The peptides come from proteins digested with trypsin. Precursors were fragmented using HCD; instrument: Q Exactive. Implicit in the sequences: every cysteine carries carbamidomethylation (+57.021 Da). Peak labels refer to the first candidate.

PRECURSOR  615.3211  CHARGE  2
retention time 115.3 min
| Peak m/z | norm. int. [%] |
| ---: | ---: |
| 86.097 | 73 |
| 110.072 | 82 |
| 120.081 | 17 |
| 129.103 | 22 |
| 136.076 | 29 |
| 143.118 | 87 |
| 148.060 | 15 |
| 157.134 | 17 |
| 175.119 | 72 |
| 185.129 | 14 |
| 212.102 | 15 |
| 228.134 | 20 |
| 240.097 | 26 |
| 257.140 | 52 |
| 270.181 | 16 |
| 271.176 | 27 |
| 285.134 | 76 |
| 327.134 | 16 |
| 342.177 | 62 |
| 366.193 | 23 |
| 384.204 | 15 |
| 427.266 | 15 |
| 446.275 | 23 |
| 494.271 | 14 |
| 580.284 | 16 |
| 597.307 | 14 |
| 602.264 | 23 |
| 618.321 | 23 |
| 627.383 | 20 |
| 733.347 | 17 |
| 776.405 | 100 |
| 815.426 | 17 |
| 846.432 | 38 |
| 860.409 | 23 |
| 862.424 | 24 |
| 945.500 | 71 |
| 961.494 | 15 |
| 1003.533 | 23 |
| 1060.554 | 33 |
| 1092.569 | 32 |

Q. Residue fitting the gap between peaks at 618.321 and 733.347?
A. Spacing 115.026 -> aspartate (D), residue mass 115.027.

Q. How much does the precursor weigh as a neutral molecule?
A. Mass (neutral) 1228.628 Da, computed as (m/z − 1.00728) × 2.

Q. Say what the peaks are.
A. 86.097 [immonium L/I], 110.072 [immonium H], 120.081 [immonium F], 175.119 [y1], 257.140 [a2], 271.176 [y2-NH3], 285.134 [b2], 366.193 [b3-H2O], 384.204 [b3], 446.275 [y4], 618.321 [y6], 733.347 [y7], 846.432 [y8], 945.500 [y9], 1092.569 [y10]

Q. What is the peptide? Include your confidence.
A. {"HFVLDGDASLR": "99%"}